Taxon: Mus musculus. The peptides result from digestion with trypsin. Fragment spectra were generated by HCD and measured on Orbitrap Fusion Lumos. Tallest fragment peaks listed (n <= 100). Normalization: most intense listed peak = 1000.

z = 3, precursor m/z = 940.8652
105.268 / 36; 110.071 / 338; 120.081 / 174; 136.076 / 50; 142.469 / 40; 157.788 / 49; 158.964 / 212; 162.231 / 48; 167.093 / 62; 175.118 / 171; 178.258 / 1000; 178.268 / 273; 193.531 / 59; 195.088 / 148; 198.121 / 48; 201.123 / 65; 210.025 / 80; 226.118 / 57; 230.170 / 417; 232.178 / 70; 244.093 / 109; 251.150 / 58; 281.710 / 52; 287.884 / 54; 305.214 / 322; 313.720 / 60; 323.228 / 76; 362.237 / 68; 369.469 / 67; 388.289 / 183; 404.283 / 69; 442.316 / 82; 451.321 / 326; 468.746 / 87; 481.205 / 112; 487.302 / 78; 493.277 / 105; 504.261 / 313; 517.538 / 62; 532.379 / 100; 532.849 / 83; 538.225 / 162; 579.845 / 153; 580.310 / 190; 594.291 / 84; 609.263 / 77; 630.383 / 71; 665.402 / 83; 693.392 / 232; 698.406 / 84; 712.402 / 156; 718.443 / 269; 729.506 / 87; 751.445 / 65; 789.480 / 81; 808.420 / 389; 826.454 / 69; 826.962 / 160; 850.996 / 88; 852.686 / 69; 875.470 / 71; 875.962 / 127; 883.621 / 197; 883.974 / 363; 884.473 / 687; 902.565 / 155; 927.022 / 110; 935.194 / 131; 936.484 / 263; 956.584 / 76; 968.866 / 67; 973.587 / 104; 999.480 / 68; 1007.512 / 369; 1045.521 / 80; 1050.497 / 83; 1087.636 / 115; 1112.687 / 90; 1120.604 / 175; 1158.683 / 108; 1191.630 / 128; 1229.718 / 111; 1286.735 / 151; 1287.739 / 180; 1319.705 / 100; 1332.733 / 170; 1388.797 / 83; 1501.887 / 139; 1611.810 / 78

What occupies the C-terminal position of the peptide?
Lysine, symbol K.

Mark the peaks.
451.321  y1 +K[+304.2071]
883.621  y2 +K[+304.2071]
442.316  y2++
1112.687  y4 +ND
630.383  y5++ +F
1388.797  y6 +E
1501.887  y7 +L
751.445  y7++
850.996  y9++ +AQ
362.237  b1 +[+304.2071]-G
493.277  b2 +M
580.310  b3 +S
693.392  b4 +I
808.420  b5 +D
936.484  b6 +Q
1007.512  b7 +A
1120.604  b8 +L
1191.630  b9 +A
1319.705  b10 +Q
665.402  a4
935.194  parent-NH3+++
120.081  Imm-F
305.214  intact tag

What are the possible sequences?
[+304.2071]-GMSIDQALAQLEFNDK[+304.2071]K[+304.2071], 99%

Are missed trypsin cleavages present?
1, namely after K16.

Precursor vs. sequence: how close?
The deviation from the calculated m/z of 940.8630 is +2.3 ppm.

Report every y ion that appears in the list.
y1, y2, y4, y5, y6, y7 and y9.